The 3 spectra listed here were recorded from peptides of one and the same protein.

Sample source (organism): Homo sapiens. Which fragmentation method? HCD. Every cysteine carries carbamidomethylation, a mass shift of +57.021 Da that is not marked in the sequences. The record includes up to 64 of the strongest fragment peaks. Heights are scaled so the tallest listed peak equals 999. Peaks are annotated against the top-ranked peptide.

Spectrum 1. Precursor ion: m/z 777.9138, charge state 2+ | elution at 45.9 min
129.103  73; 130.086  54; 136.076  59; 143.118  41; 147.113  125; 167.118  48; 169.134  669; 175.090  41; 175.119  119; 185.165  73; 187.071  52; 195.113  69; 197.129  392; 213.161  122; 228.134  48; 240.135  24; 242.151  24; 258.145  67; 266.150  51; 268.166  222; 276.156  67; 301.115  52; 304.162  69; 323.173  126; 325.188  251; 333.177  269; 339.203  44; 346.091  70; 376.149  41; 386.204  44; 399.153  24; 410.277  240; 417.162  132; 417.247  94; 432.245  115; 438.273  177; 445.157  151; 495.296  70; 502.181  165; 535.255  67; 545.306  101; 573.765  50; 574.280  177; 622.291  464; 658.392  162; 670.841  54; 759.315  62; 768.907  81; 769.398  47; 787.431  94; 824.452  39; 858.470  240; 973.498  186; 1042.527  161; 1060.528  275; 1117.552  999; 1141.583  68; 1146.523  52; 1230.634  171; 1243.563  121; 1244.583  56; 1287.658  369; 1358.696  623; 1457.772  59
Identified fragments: a2 at 169.13 | y1 at 175.12 | int. DA at 187.07 | b2 at 197.13 | int. VAG at 228.13 | int. LGS-H2O at 240.14 | int. LQ at 242.15 | int. LGS at 258.15 | b3 at 268.17 | y2 at 304.16 | b4 at 325.19 | a5 at 410.28 | y3 at 417.25 | b5 at 438.27 | b6 at 495.30 | y4 at 545.31 | y5 at 658.39 | y13-H2O²⁺ at 670.84 | parent-H2O²⁺ at 768.91 | parent-NH3²⁺ at 769.40 | y6 at 787.43 | y7 at 858.47 | y8 at 973.50 | y9-H2O at 1042.53 | y9 at 1060.53 | y10 at 1117.55 | y11 at 1230.63 | y12 at 1287.66 | y13 at 1358.70 | y14 at 1457.77
Candidate peptides: {"PVAGLGSDAELQIER": "very high, 99%"}

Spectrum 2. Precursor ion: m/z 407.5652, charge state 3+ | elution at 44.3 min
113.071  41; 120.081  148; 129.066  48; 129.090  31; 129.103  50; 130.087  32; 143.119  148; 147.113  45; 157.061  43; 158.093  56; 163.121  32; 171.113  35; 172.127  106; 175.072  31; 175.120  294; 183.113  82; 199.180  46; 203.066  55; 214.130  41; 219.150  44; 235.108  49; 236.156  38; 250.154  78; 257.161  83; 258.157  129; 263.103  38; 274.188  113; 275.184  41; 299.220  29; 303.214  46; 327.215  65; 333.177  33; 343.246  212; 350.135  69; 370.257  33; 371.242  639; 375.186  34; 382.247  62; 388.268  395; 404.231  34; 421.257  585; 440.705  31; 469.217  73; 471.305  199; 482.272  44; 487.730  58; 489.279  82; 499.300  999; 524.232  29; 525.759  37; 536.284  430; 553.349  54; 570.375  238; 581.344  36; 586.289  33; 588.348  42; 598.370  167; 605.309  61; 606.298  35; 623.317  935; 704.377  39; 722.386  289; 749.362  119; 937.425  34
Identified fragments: imm F at 120.08 | y1-NH3 at 158.09 | int. SD-CO at 175.07 | y1 at 175.12 | int. SD at 203.07 | int. DF-CO at 235.11 | b4²⁺ at 250.15 | y2-NH3 at 257.16 | b2 at 258.16 | int. DF at 263.10 | y2 at 274.19 | a3 at 343.25 | int. SDF at 350.14 | b3 at 371.24 | y3-NH3 at 404.23 | y3 at 421.26 | a4 at 471.31 | y8²⁺ at 482.27 | b4 at 499.30 | y4 at 536.28 | a5 at 570.38 | b5-NH3 at 581.34 | b5 at 598.37 | y5-H2O at 605.31 | y5 at 623.32 | y6-H2O at 704.38 | y6 at 722.39
Candidate peptides: {"RTIQVSDFVR": "very high, 99%"}

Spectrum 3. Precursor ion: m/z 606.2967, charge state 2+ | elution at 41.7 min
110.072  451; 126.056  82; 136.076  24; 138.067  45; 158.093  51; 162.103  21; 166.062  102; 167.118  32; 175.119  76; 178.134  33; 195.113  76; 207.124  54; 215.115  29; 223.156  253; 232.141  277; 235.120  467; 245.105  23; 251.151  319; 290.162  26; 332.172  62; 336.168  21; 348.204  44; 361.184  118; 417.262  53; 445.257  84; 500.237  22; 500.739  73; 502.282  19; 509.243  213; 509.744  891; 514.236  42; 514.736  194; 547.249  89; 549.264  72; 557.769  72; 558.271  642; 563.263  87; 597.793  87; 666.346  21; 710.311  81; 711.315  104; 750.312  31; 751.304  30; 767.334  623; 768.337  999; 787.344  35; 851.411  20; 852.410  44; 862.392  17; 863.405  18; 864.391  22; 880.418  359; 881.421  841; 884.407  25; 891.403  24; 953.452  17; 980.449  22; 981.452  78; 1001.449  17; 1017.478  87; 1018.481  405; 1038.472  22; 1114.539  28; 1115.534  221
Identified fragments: imm H at 110.07 | imm Y at 136.08 | y1-NH3 at 158.09 | a2 at 167.12 | y1 at 175.12 | b2 at 195.11 | y2-NH3 at 215.12 | y2 at 232.14 | b3 at 332.17 | int. PHL at 348.20 | y3 at 361.18 | a4 at 417.26 | b4 at 445.26 | y9-H2O²⁺ at 500.24 | b5 at 502.28 | y9²⁺ at 509.24 | y5 at 547.25 | y10²⁺ at 557.77 | y6 at 710.31 | y7-NH3 at 750.31 | y7 at 767.33 | b8 at 851.41 | y8 at 880.42 | b9 at 980.45 | y9 at 1017.48 | y10 at 1114.54
Candidate peptides: {"PPHLGYGEEGR": "very high, 99%"}

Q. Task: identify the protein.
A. Peptidyl-prolyl cis-trans isomerase FKBP9 (FKBP9, O95302).

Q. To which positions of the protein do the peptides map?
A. PVAGLGSDAELQIER (26-40), RTIQVSDFVR (161-170), PPHLGYGEEGR (336-346).

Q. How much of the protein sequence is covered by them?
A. 36/570 residues (6%).